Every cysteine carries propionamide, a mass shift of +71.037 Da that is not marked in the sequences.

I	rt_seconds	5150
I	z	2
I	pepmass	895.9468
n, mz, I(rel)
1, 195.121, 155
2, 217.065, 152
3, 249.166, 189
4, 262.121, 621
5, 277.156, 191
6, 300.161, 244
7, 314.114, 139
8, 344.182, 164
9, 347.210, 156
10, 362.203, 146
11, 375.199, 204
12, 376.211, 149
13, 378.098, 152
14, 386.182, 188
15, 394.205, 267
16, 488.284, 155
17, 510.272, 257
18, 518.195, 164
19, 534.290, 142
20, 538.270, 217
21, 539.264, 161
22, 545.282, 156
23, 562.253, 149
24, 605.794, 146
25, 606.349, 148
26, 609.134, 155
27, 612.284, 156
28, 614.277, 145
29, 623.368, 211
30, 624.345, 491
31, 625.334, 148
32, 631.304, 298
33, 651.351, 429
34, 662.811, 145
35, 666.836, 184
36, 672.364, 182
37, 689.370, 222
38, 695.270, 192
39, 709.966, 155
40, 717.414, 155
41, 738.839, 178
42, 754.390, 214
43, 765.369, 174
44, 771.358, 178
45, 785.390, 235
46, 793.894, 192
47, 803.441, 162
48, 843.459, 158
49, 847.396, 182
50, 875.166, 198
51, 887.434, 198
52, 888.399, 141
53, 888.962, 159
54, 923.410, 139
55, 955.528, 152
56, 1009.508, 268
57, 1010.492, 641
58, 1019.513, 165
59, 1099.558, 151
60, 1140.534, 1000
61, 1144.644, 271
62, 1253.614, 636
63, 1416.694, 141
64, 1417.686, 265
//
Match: GFGLYLMDGNVSNIYK
Confidence: high
Chemical formula: C82H123N19O24S
Matched intensity: 36%
Backbone bonds with an ion: 7 of 15
Peak identities: 1140.534: y10 | 1253.614: y11 | 262.121: b3 | 624.345: y5 | 651.351: b6 | 1009.508: y9 | 510.272: a5 | 785.390: y14-NH3++ | 538.270: b5 | 375.199: b4 | 887.434: prec-NH3++ | 793.894: y14++ | 347.210: a4 | 562.253: y10-NH3++ | 1416.694: y12

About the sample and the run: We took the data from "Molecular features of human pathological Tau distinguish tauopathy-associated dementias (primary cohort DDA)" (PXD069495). Sample from Homo sapiens. For digestion, trypsin was used. The data come from timsTOF Pro.